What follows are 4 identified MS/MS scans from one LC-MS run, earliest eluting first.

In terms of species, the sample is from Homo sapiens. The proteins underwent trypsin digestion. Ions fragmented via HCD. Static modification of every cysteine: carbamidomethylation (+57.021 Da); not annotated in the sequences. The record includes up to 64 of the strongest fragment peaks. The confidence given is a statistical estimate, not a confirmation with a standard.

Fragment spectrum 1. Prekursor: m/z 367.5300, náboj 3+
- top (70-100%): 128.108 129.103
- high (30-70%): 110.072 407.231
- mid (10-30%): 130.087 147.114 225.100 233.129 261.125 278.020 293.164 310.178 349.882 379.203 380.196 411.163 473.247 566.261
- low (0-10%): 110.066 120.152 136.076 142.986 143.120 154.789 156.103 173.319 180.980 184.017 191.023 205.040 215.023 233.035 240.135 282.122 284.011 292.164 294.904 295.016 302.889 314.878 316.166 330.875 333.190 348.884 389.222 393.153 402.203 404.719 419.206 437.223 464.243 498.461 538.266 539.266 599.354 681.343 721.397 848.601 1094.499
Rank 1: [Acetyl]-IHSGEKPYK (prob. 0.95)
Share of listed intensity explained: 75%
Order not shown by the fragments: none
Peak assignments:
y1-H2O	129.103
a1	128.108
y3	407.231
immonium H	110.072
b2	293.164
y1	147.114
b5	566.261
int. PY-CO	233.129
int. HSGE	411.163
y8(2+)	473.247
int. HS	225.100
y1-NH3	130.087
b3	380.196
int. PY	261.125
y2	310.178
b1	156.103
y6	721.397
b4	437.223
y8-H2O(2+)	464.243
b4-H2O	419.206
a5	538.266
y7(2+)	404.719
int. SGEK	402.203
y3-H2O	389.222
int. HSG	282.122
immonium Y	136.076

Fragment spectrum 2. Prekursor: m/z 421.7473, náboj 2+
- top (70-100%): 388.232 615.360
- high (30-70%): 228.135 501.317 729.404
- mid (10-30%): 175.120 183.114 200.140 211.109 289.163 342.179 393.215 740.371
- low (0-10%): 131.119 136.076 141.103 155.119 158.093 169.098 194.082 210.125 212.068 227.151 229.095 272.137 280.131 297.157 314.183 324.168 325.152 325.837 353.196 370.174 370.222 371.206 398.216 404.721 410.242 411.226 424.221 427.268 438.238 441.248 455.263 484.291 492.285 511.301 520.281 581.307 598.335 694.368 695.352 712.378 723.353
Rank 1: LNNIVNR (prob. 0.99)
Share of listed intensity explained: 80%
Order not shown by the fragments: none
Peak assignments:
y5	615.360
y3	388.232
b2	228.135
y4	501.317
y6	729.404
b3	342.179
b2-NH3	211.109
y2	289.163
y1	175.120
a2	200.140
y6-NH3	712.378
y5-NH3	598.335
a4	427.268
b3-NH3	325.152
y2-NH3	272.137
b4	455.263
int. NN	229.095
y3-NH3	371.206
b3-H2O	324.168
b4-NH3	438.238
a3	314.183
y3-H2O	370.222
b2-H2O	210.125
int. NNIV	441.248
y4-NH3	484.291
y1-NH3	158.093

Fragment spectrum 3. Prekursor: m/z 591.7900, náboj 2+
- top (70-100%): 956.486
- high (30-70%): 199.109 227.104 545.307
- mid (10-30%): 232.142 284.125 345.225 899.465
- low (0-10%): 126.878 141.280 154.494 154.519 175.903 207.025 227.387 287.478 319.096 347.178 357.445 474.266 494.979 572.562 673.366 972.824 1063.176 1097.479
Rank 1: PEGPEQAELGR (prob. 0.90)
Share of listed intensity explained: 78%
Order not shown by the fragments: P1-E2, P4-E5, G10-R11
Peak assignments:
y9	956.486
b2	227.104
a2	199.109
y5	545.307
b3	284.125
y3	345.225
y8	899.465
y2	232.142
y4	474.266
y6	673.366

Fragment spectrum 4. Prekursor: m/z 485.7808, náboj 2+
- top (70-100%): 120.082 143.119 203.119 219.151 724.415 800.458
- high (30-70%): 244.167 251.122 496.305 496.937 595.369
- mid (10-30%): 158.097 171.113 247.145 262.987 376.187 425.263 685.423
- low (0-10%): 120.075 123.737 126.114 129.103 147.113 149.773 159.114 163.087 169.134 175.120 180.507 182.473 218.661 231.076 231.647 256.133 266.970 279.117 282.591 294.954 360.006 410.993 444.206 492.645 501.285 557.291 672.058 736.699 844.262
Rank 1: FVQ[Deamidated]VAHLR (prob. 0.98)
Share of listed intensity explained: 39%
Order not shown by the fragments: F1-V2, H6-L7
Peak assignments:
immonium F	120.082
a2	219.151
y6	724.415
y4	496.305
y5	595.369
b2	247.145
b3	376.187
y3	425.263
y1	175.120